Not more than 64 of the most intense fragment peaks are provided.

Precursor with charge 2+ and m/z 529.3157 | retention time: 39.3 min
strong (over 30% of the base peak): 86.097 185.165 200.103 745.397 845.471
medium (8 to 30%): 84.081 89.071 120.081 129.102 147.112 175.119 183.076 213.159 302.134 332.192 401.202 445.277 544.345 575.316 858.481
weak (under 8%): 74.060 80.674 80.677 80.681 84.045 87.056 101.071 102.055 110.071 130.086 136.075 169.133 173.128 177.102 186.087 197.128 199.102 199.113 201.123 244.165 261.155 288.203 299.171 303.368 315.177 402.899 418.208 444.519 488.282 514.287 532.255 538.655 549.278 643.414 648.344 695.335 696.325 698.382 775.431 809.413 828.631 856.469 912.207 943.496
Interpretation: LVSDVVIANK
Conf.: 99%
Modifications: none
Elemental formula: C47H84N12O15
Precursor mass error: -1.0 ppm
Explained intensity: 52%
Cleavages seen: 7 of 9
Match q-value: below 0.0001
Organism: Schistosoma mansoni
Measured neutral mass: 1056.617 Da
Assigned peaks:
- y1, 147.112
- y2, 261.155
- y3, 332.192
- y4, 445.277
- y5, 544.345
- y6, 643.414
- y8, 845.471
- b2, 213.159
- b5, 514.287
- y1-H2O, 129.102
- y1-NH3, 130.086
- a2, 185.165
- AN internal, 186.087
- IAN internal, 299.171
- VSD internal, 302.134
- VSDV internal, 401.202
- Imm-K-NH3, 84.081
- Imm-L/I, 86.097
- Imm-N, 87.056
Probably mixed in: AQLPVNPYR, 2+, precursor 529.29. Ions: y1 175.119, b2 200.103, y4 549.278, y5 648.344, y6 745.397, y7 858.481

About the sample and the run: The biological source of the sample is Schistosoma mansoni. Protease: trypsin. Acquired on Q Exactive HF.